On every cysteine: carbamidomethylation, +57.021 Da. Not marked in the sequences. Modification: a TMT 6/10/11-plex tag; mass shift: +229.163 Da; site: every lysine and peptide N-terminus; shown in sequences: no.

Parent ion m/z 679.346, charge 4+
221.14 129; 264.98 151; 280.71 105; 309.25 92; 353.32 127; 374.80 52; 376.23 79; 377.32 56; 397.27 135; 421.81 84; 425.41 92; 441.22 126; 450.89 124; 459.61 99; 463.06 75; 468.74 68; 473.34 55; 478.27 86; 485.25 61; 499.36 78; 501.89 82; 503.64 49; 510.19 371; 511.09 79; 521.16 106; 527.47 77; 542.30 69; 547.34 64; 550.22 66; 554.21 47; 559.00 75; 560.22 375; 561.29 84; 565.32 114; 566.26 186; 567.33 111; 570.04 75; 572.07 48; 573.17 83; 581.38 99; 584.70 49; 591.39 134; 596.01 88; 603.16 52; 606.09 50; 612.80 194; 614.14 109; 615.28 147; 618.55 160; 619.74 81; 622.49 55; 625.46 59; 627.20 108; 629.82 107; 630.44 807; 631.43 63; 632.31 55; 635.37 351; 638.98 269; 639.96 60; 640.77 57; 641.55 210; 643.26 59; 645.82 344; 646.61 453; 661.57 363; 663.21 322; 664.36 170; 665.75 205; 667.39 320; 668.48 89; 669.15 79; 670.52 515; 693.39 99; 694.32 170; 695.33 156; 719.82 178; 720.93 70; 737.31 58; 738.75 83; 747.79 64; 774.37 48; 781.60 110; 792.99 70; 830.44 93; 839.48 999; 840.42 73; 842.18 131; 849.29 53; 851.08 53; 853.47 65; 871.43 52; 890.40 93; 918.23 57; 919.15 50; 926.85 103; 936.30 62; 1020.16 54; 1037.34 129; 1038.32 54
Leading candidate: DSMNATSTPAALSPSVLT(ph)TPSK (55%); DSMNATSTPAALSPSVLTT(ph)PSK (30%); DSMNATSTPAALSPS(ph)VLTTPSK (10%)
The peaks do not settle the modification site.
Protein match: Protein HIRA (HIRA, P54198)
Protein's organism: Homo sapiens
Peak assignments (best match): y3++ at 280.71; y1+ at 376.23; y5++ at 421.81; y6++ at 478.27; y3+ at 560.22; y3+ 13C at 561.29; b11-H2O++ at 629.82; b11++ at 638.98; y4+ at 661.57; y11++ at 719.82; b13++ at 738.75; y14++ at 839.48; b6+ at 849.29; y15++ at 890.40; b7+ at 936.30; b8+ at 1037.34; b8+ 13C at 1038.32

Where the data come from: This one is from Homo sapiens. Protease used: trypsin. Measured on Orbitrap Fusion Lumos (CID). Expect fragment mass errors of up to 0.5 m/z.